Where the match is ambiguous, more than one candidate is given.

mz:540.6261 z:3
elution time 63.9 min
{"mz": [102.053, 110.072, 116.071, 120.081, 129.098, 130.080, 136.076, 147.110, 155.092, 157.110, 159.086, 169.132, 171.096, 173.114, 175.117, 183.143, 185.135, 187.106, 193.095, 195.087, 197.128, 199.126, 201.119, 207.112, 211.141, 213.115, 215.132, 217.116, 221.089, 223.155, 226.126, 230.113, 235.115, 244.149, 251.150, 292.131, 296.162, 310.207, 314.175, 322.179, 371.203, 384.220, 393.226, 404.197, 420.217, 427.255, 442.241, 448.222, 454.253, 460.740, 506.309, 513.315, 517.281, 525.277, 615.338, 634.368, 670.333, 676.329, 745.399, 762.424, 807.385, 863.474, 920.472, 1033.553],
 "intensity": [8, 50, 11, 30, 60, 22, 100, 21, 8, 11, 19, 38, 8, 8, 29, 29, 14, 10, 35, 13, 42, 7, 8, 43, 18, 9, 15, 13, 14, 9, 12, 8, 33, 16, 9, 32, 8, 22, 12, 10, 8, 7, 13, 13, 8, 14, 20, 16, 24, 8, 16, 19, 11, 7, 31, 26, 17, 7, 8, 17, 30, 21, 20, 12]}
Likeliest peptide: AYGVPVILHTDHAAR
Match probability: 0.99
Formula: C73H114N22O20 | Calculated monoisotopic mass: 1618.8580 Da | Backbone bonds with an ion: 8 of 14 | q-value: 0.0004 | Protein: Fructose-bisphosphate aldolase (fba, Q0PAS0) | Protein positions: 94-108 | Species: Campylobacter jejuni | Precursor neutral mass: 1618.856 Da | Order not fixed by the main ion series: A1-G3, P5-V6, T10-D11, H12-A14
Peak labels: {"110.07": "H immonium", "136.08": "Y immonium", "157.11": "y1-H2O", "175.12": "y1", "207.11": "a2", "292.13": "b3", "404.20": "y7^2+", "454.25": "y4", "460.74": "y8^2+", "517.28": "y9^2+", "615.34": "y11^2+", "670.33": "y6", "807.39": "y7", "920.47": "y8", "1033.55": "y9"}

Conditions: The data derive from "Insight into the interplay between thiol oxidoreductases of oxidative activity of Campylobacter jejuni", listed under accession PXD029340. Sample organism: Campylobacter jejuni subsp. jejuni 81116. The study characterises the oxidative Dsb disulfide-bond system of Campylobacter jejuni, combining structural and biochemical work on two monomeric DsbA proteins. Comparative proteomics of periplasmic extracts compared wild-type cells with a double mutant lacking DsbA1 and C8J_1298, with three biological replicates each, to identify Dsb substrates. Conditions of this sample: strain: 81116; genome: CP000814; material: cells; extract: periplasmic proteins (osmotic shock, TCA precipitation); medium: BHI with 5% fetal bovine serum; time: 16-18 h; setting: microaerobic, 37 °C. The proteins underwent trypsin digestion. The instrument was Q Exactive.